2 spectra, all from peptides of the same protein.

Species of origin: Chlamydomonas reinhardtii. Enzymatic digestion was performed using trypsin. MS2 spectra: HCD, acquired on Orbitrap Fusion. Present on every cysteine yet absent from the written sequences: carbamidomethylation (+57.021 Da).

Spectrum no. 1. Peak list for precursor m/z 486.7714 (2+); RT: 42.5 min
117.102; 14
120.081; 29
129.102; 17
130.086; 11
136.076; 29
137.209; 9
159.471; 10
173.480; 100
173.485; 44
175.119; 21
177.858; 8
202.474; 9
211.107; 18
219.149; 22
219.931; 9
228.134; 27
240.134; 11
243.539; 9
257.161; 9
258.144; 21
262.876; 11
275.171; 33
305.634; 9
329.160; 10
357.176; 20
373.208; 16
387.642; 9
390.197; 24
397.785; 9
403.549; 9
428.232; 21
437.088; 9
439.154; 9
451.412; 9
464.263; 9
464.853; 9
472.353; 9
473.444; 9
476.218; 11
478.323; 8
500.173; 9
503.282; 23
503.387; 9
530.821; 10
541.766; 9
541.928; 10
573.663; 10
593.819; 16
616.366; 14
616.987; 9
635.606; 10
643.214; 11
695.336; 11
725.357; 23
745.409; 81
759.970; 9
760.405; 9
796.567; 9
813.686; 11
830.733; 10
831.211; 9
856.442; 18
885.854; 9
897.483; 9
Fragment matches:
y2 +QK 275.171
y3 +D 390.197
y4 +L 503.282
y5 +L 616.366
y6 +E 745.409
y6++ 373.208
b2 +VQ 228.134
b3 +E 357.176
y1-H2O 129.102
y1-NH3 130.086
y2-H2O 257.161
y2-NH3 258.144
y7-NH3 856.442
y7-H2O++ 428.232
b2-NH3 211.107
Peptide: VQELLDQK (99%)

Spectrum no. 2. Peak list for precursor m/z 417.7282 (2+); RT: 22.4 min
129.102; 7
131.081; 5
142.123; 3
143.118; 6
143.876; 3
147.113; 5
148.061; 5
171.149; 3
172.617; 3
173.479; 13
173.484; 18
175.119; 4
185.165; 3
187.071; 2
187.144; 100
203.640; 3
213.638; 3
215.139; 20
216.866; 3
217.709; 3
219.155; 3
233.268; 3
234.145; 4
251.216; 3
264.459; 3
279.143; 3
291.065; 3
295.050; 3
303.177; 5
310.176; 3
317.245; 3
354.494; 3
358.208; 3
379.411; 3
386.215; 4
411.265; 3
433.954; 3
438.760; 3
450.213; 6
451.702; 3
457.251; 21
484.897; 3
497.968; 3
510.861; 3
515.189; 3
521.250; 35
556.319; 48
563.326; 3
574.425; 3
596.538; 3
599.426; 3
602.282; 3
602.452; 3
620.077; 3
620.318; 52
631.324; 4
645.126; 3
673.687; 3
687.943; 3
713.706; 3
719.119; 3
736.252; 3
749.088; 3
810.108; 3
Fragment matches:
y1 +R 175.119
y2 +Q 303.177
y3 +M[Oxidation] 450.213
y4 +A 521.250
y5 +V 620.318
b2 +TL 215.139
y3-CH4SO 386.215
y4-CH4SO 457.251
y5-CH4SO 556.319
a2 187.144
Peptide: TLVAM[Oxidation]QR (98%)

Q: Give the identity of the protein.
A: Glycerol-3-phosphate acyltransferase, chloroplastic (CHLRE_02g143000v5, A0A2K3E3Z9).

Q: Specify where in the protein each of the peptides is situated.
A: VQELLDQK (165-172), TLVAMQR (254-260).

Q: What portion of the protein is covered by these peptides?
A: 15 of 410 residues covered (4%).